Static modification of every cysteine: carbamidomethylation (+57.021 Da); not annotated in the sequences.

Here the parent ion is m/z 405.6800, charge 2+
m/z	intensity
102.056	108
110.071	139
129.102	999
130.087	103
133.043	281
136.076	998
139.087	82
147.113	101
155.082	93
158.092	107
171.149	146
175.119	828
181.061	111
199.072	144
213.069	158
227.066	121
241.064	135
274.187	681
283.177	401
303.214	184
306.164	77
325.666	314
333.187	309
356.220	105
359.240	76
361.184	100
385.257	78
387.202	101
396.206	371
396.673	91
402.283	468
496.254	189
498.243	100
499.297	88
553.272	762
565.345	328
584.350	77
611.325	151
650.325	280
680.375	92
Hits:
- CPGYGTR - very strong, 99%
Monoisotopic mass: 809.3490 Da | Precursor mass error: -4.4 ppm | Intensity explained: 42% | Cleavages seen: 5 of 6 | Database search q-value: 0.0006 | Organism: Homo sapiens
Peak annotations:
175.119	y1+
333.187	y3+
496.254	y4+
553.272	y5+
650.325	y6+
325.666	y6++
158.092	y1-NH3+
133.043	a1+
396.673	precursor-H2O++
155.082	internal PG
136.076	Y immonium

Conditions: The origin of the sample is Homo sapiens. Proteins were proteolysed with trypsin. These spectra were measured on Q Exactive HF.